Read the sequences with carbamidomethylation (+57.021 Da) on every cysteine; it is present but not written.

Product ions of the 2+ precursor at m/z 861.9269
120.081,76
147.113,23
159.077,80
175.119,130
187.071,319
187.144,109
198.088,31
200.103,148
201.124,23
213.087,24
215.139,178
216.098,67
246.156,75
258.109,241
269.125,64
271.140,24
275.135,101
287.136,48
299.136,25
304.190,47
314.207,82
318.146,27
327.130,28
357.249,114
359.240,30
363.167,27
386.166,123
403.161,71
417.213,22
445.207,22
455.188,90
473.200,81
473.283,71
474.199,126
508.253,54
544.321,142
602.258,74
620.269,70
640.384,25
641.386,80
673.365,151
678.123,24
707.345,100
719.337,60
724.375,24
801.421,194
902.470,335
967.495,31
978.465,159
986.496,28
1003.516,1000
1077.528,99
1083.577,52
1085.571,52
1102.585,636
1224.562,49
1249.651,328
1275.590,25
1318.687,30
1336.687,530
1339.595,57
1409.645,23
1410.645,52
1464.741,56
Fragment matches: 175.119 [y1], 508.253 [y4], 707.345 [y6], 978.465 [y9], 1077.528 [y10], 1224.562 [y11], 1409.645 [y13], 215.139 [b2], 314.207 [b3], 287.136 [y2-NH3], 187.144 [a2], 120.081 [immonium F]
Match: TLVANM[Oxidation]VDGVAQGFER 95%
Mods: oxidation on M6; Molecular formula: C73H119N21O25S; Theoretical neutral mass: 1721.8407 Da; Mass error: -0.8 ppm; Intensity explained: 15%; Backbone bonds with an ion: 8 of 15; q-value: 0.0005; Protein match: Large ribosomal subunit protein uL6 (rplF, P73306); Position in protein: 70-85; Neutral mass: 1721.839 Da
Likely also present: DAAQSFVTTQEANLAR, 2+, precursor 861.43. Ions: 187.071 [b2], 246.156 [y2], 258.109 [b3], 359.240 [y3], 386.166 [b4], 473.200 [b5], 473.283 [y4], 544.321 [y5], 620.269 [b6], 673.365 [y6], 719.337 [b7], 801.421 [y7], 902.470 [y8], 1003.516 [y9], 1102.585 [y10], 1249.651 [y11], 1336.687 [y12], 1464.741 [y13]

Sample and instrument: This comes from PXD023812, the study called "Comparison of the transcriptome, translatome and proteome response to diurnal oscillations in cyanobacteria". The sample material stems from Synechocystis sp. PCC 6803 substr. GT-I. Recorded for this sample: strain: PCC 6803 substrain GT-I; material: cells; medium: BG-11; setting: turbidostat photobioreactor, artificial day-night light regime, 7% CO2. Enzyme: trypsin. Acquired on Q Exactive HF with HCD.